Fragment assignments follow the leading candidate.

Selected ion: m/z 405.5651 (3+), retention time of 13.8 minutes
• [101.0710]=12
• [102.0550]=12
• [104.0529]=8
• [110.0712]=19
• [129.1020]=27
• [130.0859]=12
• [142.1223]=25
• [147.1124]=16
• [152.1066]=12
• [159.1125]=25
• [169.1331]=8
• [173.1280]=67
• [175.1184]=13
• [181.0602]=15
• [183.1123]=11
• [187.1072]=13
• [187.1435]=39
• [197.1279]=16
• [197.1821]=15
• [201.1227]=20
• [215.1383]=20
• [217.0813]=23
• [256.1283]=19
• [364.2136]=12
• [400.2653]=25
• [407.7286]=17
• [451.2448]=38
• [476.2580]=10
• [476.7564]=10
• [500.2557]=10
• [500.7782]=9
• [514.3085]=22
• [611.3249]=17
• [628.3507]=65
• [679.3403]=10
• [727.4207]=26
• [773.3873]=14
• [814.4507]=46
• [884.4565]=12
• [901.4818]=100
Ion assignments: {"147.11": "y1 +K", "400.27": "y3 +PR", "514.31": "y4 +N", "628.35": "y5 +N", "727.42": "y6 +V", "364.21": "y6 2+", "814.45": "y7 +S", "407.73": "y7 2+", "901.48": "y8 +S", "451.24": "y8 2+", "500.78": "y9 2+ +V", "215.14": "b2 +LT", "129.10": "y1-H2O", "130.09": "y1-NH3", "611.32": "y5-NH3", "884.46": "y8-NH3", "197.13": "b2-H2O", "187.14": "a2", "159.11": "internal-VS-CO", "173.13": "internal-TV-CO", "183.11": "internal-TV-H2O", "187.11": "internal-VS", "201.12": "internal-TV"}
ID: LTVSSVNNPRK, very strong, 99%
Mods: none; Precursor mass error: -3.6 ppm; Share of listed intensity explained: 74%; From protein: Protein PAT1 homolog 1 (PATL1, Q86TB9); Position in protein: 485-495; Precursor neutral mass: 1213.673 Da; Residues whose order the peaks leave open: L1-T2, P9-R10

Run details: The sample was obtained from Homo sapiens. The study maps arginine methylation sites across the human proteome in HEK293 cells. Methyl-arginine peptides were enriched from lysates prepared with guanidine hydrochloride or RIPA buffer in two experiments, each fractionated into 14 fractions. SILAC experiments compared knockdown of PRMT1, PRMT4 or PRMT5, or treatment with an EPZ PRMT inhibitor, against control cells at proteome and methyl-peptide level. Recorded for this sample: strain: HEK293; material: cells; extract: total proteome; method: SILAC labelling; fraction: 08. The protease here was trypsin. Fragmentation type: HCD.